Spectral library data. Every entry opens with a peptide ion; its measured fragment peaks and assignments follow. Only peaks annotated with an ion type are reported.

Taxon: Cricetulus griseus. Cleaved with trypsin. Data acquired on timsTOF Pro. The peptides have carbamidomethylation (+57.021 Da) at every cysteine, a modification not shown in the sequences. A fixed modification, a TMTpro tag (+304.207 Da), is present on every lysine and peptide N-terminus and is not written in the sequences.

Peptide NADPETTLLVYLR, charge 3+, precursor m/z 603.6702
136.076 62 imm(Y)
175.116 20 y1
271.180 5 y2-NH3
288.208 3 y2
419.254 13 b1
434.243 6 y3-NH3
451.266 4 y3
462.298 4 a2
473.261 3 b2-NH3
490.294 16 b2
550.334 18 y4
588.296 2 b3-NH3
605.320 100 b3
646.396 2 y5-NH3
663.416 33 y5
702.375 3 b4
776.497 16 y6
803.422 2 a5
831.415 10 b5
877.553 10 y7
914.453 6 b6-H2O
932.476 2 b6
978.598 9 y8
1015.492 1 b7-H2O
1241.663 1 b9-H2O
P(correct): 99%

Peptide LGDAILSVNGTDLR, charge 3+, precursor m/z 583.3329
175.121 20 y1
271.179 2 y2-NH3
288.202 11 y2
358.169 1 int SVNG
386.205 2 y3-NH3
403.229 2 y3
418.295 7 b1
475.321 6 b2
487.252 3 y4-NH3
544.274 2 y5-NH3
561.296 10 y5
590.344 93 b3
633.387 21 a4
658.309 5 y6-NH3
661.381 100 b4
675.339 28 y6
843.429 1 y8-H2O
844.417 4 y8-NH3
861.440 41 y8
974.524 17 y9
P(correct): 99%

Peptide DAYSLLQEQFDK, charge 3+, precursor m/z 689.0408
136.077 63 imm(Y)
451.320 25 y1
463.280 11 a2
491.275 20 b2
566.346 27 y2
606.336 5 y7^2
626.338 6 a3
654.340 35 b3
713.404 45 y3
723.364 49 b4-H2O
741.372 100 b4
823.447 11 y11^2
836.436 13 b5-H2O
854.452 81 b5
967.534 22 b6
P(correct): 99%